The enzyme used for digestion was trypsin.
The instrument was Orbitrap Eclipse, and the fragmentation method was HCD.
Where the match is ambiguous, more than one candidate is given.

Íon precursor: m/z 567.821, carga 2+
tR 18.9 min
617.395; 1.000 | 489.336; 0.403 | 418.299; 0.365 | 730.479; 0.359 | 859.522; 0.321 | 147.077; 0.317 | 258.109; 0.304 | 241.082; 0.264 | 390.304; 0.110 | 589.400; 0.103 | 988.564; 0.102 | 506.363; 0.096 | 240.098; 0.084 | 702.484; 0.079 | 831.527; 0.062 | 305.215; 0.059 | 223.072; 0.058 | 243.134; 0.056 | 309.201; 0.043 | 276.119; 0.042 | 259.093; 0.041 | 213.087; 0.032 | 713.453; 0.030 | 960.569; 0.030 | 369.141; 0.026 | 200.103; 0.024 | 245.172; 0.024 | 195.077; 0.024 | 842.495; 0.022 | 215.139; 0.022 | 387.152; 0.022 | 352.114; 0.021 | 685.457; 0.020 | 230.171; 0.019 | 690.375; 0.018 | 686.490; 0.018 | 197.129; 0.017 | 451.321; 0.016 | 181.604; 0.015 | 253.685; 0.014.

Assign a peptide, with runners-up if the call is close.
[TMTpro]-IAQLEEQ (0.99)

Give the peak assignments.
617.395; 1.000 [b3] | 489.336; 0.403 [b2] | 418.299; 0.365 [b1] | 730.479; 0.359 [b4] | 859.522; 0.321 [b5] | 147.077; 0.317 [y1] | 258.109; 0.304 [y2-H2O] | 241.082; 0.264 [?] | 390.304; 0.110 [a1] | 589.400; 0.103 [a3] | 988.564; 0.102 [b6] | 506.363; 0.096 [?] | 240.098; 0.084 [?] | 702.484; 0.079 [a4] | 831.527; 0.062 [a5] | 305.215; 0.059 [whole tag] | 223.072; 0.058 [?] | 243.134; 0.056 [int(LE)] | 309.201; 0.043 [?] | 276.119; 0.042 [y2] | 259.093; 0.041 [y2-NH3] | 213.087; 0.032 [?] | 713.453; 0.030 [b4-NH3] | 960.569; 0.030 [a6] | 369.141; 0.026 [?] | 200.103; 0.024 [int(AQ)] | 245.172; 0.024 [?] | 195.077; 0.024 [?] | 842.495; 0.022 [b5-NH3] | 215.139; 0.022 [int(LE-CO)] | 387.152; 0.022 [y3-H2O] | 352.114; 0.021 [?] | 685.457; 0.020 [?] | 230.171; 0.019 [?] | 690.375; 0.018 [?] | 686.490; 0.018 [?] | 197.129; 0.017 [?] | 451.321; 0.016 [?] | 181.604; 0.015 [?] | 253.685; 0.014 [?].

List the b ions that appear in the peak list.
b1, b2, b3, b4, b5 and b6.